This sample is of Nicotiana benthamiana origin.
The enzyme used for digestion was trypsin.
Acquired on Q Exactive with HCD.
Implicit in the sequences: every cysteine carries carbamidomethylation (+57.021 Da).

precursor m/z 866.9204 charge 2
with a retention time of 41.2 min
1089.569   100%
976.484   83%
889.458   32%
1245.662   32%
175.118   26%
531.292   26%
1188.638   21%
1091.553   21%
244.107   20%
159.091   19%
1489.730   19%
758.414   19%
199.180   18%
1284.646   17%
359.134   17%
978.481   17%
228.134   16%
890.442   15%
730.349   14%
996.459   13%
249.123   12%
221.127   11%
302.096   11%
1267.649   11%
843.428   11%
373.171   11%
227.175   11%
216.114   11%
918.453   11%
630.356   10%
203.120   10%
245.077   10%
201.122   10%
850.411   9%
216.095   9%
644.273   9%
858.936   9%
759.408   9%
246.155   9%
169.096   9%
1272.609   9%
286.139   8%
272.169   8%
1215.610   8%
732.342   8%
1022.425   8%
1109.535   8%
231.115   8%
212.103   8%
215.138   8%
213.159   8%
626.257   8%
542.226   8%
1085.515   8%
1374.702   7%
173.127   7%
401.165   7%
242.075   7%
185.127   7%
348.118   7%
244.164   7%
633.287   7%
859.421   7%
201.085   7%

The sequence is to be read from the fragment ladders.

With a charge of 2+, the precursor at m/z 866.9204 amounts to 1731.826 Da as a neutral molecule.

y ladder, starting at 19.018 for water plus a proton, read from the C-terminus:
y1 175.118: +156.100 = R
y2 246.155: +71.037 = A
y ion 531.292: +285.137 = possibly E + R, or V + W (order not shown)
y ion 630.356: +99.064 = V
y ion 758.414: +128.058 = Q
y ion 889.458: +131.044 = M
y ion 976.484: +87.026 = S
y ion 1089.569: +113.085 = L/I
y ion 1188.638: +99.069 = V
y ion 1245.662: +57.024 = G
y ion 1374.702: +129.040 = E
y ion 1489.730: +115.028 = D
From the last y ion up to MH+: 243.10 = possibly D + K, or D + Q, or E + N, or G + W (order not shown)

b series, N-terminal end first, starting from the mass of a proton (1.007):
b2 244.107: +243.100 = possibly D + Q, or E + N, or G + W (order not shown)
b3 359.134: +115.027 = D
b ion 644.273: +285.139 = possibly E + R, or V + W (order not shown)

From these steps alone: [gap 243.100]DEGVLSMQV[gap 285.137]AR. L stands for leucine or isoleucine, which have the same mass.

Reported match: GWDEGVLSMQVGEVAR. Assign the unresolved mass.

Gap 243.100 -> GW (243.101)
Gap 285.137 -> GEV (285.132)
Whole peptide: calculated 1731.825 Da, measured 1731.826.

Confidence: 0.99
Peak labels: 175.118 -> y(1)+ | 246.155 -> y(2)+ | 531.292 -> y(5)+ | 630.356 -> y(6)+ | 758.414 -> y(7)+ | 889.458 -> y(8)+ | 976.484 -> y(9)+ | 1089.569 -> y(10)+ | 1188.638 -> y(11)+ | 1245.662 -> y(12)+ | 1374.702 -> y(13)+ | 1489.730 -> y(14)+ | 244.107 -> b(2)+ | 359.134 -> b(3)+ | 644.273 -> b(6)+ | 626.257 -> b(6)-H2O+ | 216.114 -> a(2)+ | 173.127 -> int(LS-CO) | 201.122 -> int(LS) | 213.159 -> int(VL) | 228.134 -> int(QV) | 245.077 -> int(DE) | 286.139 -> int(EGV) | 302.096 -> int(DEG) | 401.165 -> int(DEGV) | 159.091 -> imm. W